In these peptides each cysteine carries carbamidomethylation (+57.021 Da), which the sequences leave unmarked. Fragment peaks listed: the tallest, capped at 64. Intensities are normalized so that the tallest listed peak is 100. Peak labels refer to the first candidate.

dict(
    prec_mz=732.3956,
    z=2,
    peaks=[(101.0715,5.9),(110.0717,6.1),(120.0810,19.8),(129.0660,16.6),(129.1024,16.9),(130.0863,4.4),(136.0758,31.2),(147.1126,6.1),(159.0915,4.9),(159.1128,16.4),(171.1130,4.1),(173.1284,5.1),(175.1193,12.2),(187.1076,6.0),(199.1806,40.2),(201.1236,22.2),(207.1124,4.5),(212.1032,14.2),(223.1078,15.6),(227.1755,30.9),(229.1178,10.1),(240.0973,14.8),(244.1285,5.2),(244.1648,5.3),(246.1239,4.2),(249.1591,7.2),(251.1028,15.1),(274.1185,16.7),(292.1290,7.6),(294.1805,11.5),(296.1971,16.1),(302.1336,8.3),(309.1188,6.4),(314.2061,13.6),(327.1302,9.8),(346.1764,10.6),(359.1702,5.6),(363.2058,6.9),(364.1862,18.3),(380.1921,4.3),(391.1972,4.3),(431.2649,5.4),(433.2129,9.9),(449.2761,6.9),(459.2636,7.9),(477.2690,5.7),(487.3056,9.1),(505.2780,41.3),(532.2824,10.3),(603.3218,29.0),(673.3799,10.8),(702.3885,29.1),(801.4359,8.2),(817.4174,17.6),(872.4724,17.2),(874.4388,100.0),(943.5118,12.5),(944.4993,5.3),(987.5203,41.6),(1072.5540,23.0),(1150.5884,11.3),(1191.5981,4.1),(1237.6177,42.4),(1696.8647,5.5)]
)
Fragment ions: [(175.12, "y(1) +R"), (433.21, "y(4) +NGS"), (532.28, "y(5) +V"), (603.32, "y(6) +A"), (702.39, "y(7) +V"), (817.42, "y(8) +D"), (874.44, "y(9) +G"), (987.52, "y(10) +L"), (1150.59, "y(11) +Y"), (1237.62, "y(12) +S"), (227.18, "b(2) +LL"), (314.21, "b(3) +S"), (477.27, "b(4) +Y"), (296.20, "b(3)-H2O"), (459.26, "b(4)-H2O"), (199.18, "a(2)"), (449.28, "a(4)"), (171.11, "internal LG"), (173.13, "internal LS-CO"), (201.12, "internal LS"), (223.11, "internal SY-CO"), (251.10, "internal SY"), (346.18, "internal LSY-H2O"), (364.19, "internal LSY"), (136.08, "imm Y")]
Match: LLSYLGDVAVNGSR
ID confidence: 99%
Mods: none; Theoretical neutral mass: 1462.7780 Da; Error: -0.9 ppm; Backbone bonds with an ion: 10 of 13; Order taken from the database: N11-S13

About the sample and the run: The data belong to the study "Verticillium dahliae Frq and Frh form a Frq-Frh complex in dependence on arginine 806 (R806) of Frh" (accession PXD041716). Species: Verticillium dahliae JR2. Recorded for this sample: strain: JR2; material: mycelium; medium: simulated xylem medium; time: 2 days; extract: GFP pull-down eluate. The proteins were cleaved with trypsin. Recorded on Q Exactive HF. These are deconvoluted peaks, so an ion of higher charge, the precursor included, can appear at its 1+ m/z.